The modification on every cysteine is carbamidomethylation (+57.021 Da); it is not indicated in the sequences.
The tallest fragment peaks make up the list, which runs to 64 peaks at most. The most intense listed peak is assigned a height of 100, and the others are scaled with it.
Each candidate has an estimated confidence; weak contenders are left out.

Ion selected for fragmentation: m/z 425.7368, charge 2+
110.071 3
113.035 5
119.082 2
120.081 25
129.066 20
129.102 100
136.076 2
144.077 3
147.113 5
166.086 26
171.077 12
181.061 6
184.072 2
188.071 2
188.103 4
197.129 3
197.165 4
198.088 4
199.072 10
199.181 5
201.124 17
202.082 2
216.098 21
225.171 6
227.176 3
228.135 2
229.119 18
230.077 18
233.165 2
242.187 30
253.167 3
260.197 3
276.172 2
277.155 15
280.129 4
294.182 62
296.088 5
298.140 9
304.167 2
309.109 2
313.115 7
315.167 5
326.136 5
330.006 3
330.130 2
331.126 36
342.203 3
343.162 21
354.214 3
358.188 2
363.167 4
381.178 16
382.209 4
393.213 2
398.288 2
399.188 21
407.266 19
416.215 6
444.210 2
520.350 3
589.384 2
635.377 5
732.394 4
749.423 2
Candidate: TNDIIKF 99%
Chemical formula: C39H63N9O12; Precursor error: -0.7 ppm; Intensity explained: 43%; Protein match: DNA-directed RNA polymerase RpoA/D/Rpb3-type domain-containing protein (rpb-3, Q93338); Taxon: Caenorhabditis elegans; Neutral mass: 849.459 Da; Residues whose order the peaks leave open: none
Annotated peaks:
120.081,Imm-F
166.086,y(1)
188.103,a(2)
198.088,b(2)-H2O
199.072,b(2)-NH3
216.098,b(2)
276.172,y(2)-H2O
277.155,y(2)-NH3
294.182,y(2)
313.115,b(3)-H2O
331.126,b(3)
342.203,internal DII
343.162,internal NDI
407.266,y(3)
416.215,a(4)
444.210,b(4)
520.350,y(4)
635.377,y(5)
732.394,y(6)-NH3
749.423,y(6)

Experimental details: Organism: Caenorhabditis elegans. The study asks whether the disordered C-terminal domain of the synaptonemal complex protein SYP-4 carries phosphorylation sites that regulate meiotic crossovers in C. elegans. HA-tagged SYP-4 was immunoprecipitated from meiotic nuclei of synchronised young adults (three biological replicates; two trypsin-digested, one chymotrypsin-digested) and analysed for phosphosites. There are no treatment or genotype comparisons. Sample conditions: strain: syp-4::ha(ie29); gfp::cosa-1(meIs8); genotype: HA-tagged SYP-4, GFP-tagged COSA-1; material: meiotic nuclei from germline; time: young adult (48 hours after L1); medium: peptone-enriched nematode growth medium with E. coli OP50; treatment: bait: anti-HA antibody (SYP-4::HA); extract: anti-HA immunoprecipitation, in-gel digestion. Digested with chymotrypsin.